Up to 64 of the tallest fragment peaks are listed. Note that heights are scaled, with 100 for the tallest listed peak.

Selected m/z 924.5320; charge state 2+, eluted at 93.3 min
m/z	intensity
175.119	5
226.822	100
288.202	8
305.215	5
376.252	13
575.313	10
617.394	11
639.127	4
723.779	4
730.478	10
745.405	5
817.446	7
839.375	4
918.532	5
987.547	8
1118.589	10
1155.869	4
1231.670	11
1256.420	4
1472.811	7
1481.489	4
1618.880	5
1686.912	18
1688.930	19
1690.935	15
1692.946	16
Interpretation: (+304.21)-ALQLMGILESAELR, high
Mods: a TMTpro tag on the N-terminus; Molecular formula: C75[13C]7H143N19[15N]2O24S; Calculated monoisotopic mass: 1847.0511 Da; Precursor error: -0.9 ppm; Explained intensity: 35%; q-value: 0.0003; Protein match: 4-hydroxy-tetrahydrodipicolinate synthase (dapA, Q6MRM9); Location: 256-269; Organism: Bdellovibrio bacteriovorus; Measured neutral mass: 1847.049 Da; Residues whose order the peaks leave open: L2-Q3, L8-E9, S10-E12
Explained peaks:
175.119	5	y1
226.822	100	?
288.202	8	y2
305.215	5	intact tag
376.252	13	b1
575.313	10	y5
617.394	11	b3
639.127	4	?
723.779	4	?
730.478	10	b4
745.405	5	?
817.446	7	y7
839.375	4	?
918.532	5	b6
987.547	8	y9
1118.589	10	y10
1155.869	4	?
1231.670	11	y11
1256.420	4	?
1472.811	7	y13
1481.489	4	?
1618.880	5	?
1686.912	18	?
1688.930	19	?
1690.935	15	?
1692.946	16	?

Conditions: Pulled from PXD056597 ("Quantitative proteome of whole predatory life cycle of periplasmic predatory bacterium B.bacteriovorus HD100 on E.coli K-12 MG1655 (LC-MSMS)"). Sampled organism(s): Bdellovibrio bacteriovorus HD100. The sample: strain: HD100 and K-12 MG1655; material: cell pellet; genotype: wild type; medium: Ca/HEPES buffer. Proteins were cut into peptides with trypsin. The data come from Orbitrap Fusion Lumos.